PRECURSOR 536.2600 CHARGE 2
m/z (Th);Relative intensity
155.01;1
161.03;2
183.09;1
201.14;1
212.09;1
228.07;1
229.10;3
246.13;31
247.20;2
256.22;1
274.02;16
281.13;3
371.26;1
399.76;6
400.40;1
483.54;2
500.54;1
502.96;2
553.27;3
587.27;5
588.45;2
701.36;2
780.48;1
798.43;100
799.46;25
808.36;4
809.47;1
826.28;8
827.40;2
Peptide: C[Carbamidomethyl]LPNPEDVK
Confidence in the match: very strong
PTMs: carbamidomethylation on C1
Molecular formula: C45H74N12O16S
Calculated mass: 1070.5066 Da
Precursor error: -1.1 ppm
Matched intensity: 88%
Protein match: C4b-binding protein alpha chain (C4BPA, P04003)
Organism: Homo sapiens
Order not fixed by the main ion series: C1-L2, P3-N4, P5-D7, V8-K9
Ion assignments:
mz,ion
229.10,y2-NH3
246.13,y2 or a2
274.02,b2
399.76,y7++
587.27,y5
588.45,y5 13C
798.43,y7
799.46,y7 13C
808.36,b7-H2O
809.47,b7-H2O 13C
826.28,b7
827.40,b7 13C

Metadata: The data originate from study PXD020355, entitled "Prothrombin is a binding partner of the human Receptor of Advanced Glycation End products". The sample comes from Homo sapiens. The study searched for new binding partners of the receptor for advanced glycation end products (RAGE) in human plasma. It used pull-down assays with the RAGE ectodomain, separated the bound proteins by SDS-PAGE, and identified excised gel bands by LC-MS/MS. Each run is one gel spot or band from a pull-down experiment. Sample conditions: material: plasma; extract: pull-down eluate, SDS-PAGE gel band, trypsin and chymotrypsin in-gel digest; fraction: gel spot 5. Proteolysis: trypsin. Instrument: LTQ Orbitrap, CID. MS2 resolution: low (0.5 m/z tolerance).